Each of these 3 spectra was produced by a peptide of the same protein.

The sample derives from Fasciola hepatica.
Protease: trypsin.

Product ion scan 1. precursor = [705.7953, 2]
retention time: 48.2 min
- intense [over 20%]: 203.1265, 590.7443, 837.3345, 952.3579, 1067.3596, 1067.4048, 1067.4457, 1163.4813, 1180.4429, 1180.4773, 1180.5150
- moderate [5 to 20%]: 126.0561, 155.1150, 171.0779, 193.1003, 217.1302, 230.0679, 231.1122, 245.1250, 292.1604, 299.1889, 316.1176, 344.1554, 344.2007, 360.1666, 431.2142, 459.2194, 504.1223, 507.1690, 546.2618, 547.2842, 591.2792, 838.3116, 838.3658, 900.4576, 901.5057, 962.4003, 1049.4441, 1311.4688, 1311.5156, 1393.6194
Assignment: VMIDDMC(cam)DQQR
P(correct): 99%
Peak assignments: 231.1122 -> b(2), 344.2007 -> b(3), 459.2194 -> b(4), 546.2618 -> y(4), 590.7443 -> y(9)²⁺, 837.3345 -> y(6), 952.3579 -> y(7), 1067.4048 -> y(8), 1180.4773 -> y(9), 1311.5156 -> y(10)

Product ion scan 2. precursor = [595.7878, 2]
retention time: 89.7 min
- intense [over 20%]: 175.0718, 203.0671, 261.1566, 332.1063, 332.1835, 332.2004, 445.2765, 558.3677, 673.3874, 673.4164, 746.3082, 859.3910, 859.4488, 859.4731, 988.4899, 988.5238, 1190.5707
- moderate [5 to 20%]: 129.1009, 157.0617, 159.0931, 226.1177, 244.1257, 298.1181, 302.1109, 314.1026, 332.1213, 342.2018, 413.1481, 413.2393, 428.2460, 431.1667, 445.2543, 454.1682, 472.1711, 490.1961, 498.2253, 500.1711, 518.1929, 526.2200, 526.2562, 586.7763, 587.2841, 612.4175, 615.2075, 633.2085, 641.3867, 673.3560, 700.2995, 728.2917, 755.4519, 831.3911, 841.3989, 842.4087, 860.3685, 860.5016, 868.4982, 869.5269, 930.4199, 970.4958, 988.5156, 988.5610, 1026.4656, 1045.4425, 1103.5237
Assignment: SDEWDLLANK
P(correct): 99%
Peak assignments: 159.0931 -> imm. W, 175.0718 -> a(2), 203.0671 -> b(2), 244.1257 -> y(2)-NH3, 261.1566 -> y(2), 314.1026 -> b(3)-H2O, 332.1063 -> b(3), 342.2018 -> DLL internal, 413.2393 -> DLLA internal, 428.2460 -> y(4)-NH3, 445.2765 -> y(4), 490.1961 -> a(4), 500.1711 -> b(4)-H2O, 518.1929 -> b(4), 558.3677 -> y(5), 586.7763 -> p-H2O²⁺, 587.2841 -> p-NH3²⁺, 615.2075 -> b(5)-H2O, 633.2085 -> b(5), 673.3874 -> y(6), 728.2917 -> b(6)-H2O, 746.3082 -> b(6), 831.3911 -> a(7), 859.3910 -> b(7), 859.4731 -> y(7), 930.4199 -> b(8), 970.4958 -> y(8)-H2O, 988.5156 -> y(8), 1026.4656 -> b(9)-H2O, 1103.5237 -> y(9), 1190.5707 -> p

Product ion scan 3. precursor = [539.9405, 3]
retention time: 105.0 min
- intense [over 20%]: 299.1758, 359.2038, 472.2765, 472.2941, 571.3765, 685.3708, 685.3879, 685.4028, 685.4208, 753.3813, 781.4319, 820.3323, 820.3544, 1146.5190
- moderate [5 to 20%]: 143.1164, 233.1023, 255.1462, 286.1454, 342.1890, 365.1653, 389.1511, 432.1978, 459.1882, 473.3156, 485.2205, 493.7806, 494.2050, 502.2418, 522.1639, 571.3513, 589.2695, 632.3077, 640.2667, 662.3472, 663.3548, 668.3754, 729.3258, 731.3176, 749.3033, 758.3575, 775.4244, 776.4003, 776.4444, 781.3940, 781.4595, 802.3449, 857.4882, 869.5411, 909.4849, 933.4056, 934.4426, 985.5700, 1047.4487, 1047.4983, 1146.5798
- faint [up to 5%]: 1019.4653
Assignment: MEQLSC(cam)AINVLSPR
P(correct): 99%
Peak assignments: 255.1462 -> y(2)-NH3, 359.2038 -> y(3), 389.1511 -> b(3), 472.2941 -> y(4), 502.2418 -> b(4), 571.3513 -> y(5), 589.2695 -> b(5), 668.3754 -> y(6)-NH3, 685.4028 -> y(6), 749.3033 -> b(6), 781.4595 -> y(7)-NH3, 820.3323 -> b(7), 933.4056 -> b(8), 1019.4653 -> a(9), 1047.4487 -> b(9), 1146.5190 -> b(10)

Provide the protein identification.
Uncharacterized protein (D915_006240, A0A4E0RQN5).

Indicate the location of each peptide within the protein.
VMIDDMCDQQR (29-39), MEQLSCAINVLSPR (65-78), SDEWDLLANK (219-228).

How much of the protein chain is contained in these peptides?
35 of 309 amino acid residues (11%).